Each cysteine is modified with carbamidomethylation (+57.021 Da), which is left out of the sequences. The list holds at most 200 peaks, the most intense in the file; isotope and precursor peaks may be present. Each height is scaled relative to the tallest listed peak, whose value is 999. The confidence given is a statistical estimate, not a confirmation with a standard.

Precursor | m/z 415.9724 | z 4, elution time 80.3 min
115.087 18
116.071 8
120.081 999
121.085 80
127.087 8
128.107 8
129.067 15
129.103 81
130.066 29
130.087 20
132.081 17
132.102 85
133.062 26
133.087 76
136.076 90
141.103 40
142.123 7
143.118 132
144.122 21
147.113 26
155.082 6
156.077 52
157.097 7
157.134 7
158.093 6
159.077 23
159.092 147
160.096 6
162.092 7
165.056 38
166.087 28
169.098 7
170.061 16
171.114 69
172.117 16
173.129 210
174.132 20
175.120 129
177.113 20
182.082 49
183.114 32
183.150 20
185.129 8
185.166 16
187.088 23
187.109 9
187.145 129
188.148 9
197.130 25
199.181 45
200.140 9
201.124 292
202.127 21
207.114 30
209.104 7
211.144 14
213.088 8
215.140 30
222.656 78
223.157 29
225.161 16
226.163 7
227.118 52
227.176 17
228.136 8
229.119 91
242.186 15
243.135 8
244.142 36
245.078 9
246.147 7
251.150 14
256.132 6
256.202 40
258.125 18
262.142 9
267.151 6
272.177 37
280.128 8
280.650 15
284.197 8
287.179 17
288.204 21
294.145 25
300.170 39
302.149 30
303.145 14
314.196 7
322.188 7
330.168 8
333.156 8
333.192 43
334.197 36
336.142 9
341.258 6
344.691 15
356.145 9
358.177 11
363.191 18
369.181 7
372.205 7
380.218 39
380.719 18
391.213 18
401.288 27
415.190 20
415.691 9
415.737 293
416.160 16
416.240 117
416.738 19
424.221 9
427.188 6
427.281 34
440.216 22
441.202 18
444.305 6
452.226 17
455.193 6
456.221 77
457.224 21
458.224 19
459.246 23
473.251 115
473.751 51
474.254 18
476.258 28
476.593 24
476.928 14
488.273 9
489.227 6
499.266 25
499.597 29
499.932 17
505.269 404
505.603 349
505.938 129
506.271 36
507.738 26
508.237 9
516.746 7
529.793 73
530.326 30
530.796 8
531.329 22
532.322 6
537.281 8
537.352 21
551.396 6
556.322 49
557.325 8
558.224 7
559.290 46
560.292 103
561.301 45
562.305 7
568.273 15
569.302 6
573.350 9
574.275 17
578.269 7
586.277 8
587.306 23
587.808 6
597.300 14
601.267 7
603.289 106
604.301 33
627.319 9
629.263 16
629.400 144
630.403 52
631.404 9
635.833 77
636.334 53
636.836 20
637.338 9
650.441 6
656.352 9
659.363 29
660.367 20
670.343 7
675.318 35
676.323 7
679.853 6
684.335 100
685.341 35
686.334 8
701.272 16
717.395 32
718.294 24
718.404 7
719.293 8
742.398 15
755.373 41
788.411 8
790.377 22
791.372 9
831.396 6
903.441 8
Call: FSRPDIDAWELRR
Match probability: 0.99
Could also be: nothing close
Mods: none | Elemental formula: C74H113N23O21 | Calculated mass: 1659.8481 Da | Protein match: Cytochrome c oxidase subunit 5A, mitochondrial (NEMVEDRAFT_v1g175253, A7SX99) | Residues: 21-33 | Species: Nematostella vectensis | Observed mass: 1659.860 Da
Fragment assignments: 120.08 = F immonium, 121.09 = F immonium M+1, 158.09 = y1-NH3+, 159.09 = W immonium, 160.10 = W immonium M+1, 175.12 = y1+, 201.12 = internal DI-CO, 202.13 = internal DI-CO M+1, 207.11 = a2+, 213.09 = internal PD, 215.14 = internal EL-CO, 222.66 = y3++, 223.16 = y3++ M+1, 229.12 = internal DI, 243.14 = internal EL, 244.14 = internal SR, 258.13 = internal AW, 287.18 = y4++, 302.15 = b5++, 314.20 = y2-NH3+, 380.22 = y5++, 380.72 = y5++ M+1, 391.21 = b3+, 424.22 = y10+++, 427.28 = y3-NH3+, 441.20 = internal PDID, 444.31 = y3+, 456.22 = internal SRPD, 457.22 = internal SRPD M+1, 473.25 = y7++, 473.75 = y7++ M+1, 474.25 = y7++ M+2, 476.26 = y11+++, 476.59 = y11+++ M+1, 476.93 = y11+++ M+2, 505.27 = y12+++, 505.60 = y12+++ M+1, 505.94 = y12+++ M+2, 506.27 = y12+++ M+3, 529.79 = y8++, 556.32 = y4-NH3+, 557.33 = y4-NH3+ M+1, 573.35 = y4+, 587.31 = y9++, 587.81 = y9++ M+1, 603.29 = b5+, 627.32 = y10-NH3++, 635.83 = y10++, 636.33 = y10++ M+1, 636.84 = y10++ M+2, 637.34 = y10++ M+3, 742.40 = y5-NH3+, 831.40 = b7+

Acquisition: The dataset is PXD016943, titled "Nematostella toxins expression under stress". The biological source of the sample is Nematostella vectensis. Sample details: material: whole polyps (3 females pooled); strain: North Carolina population; treatment: control (20 °C, normal conditions). Digestion was done with trypsin. The peptide ions were fragmented by HCD; the mass spectrometer was Q Exactive.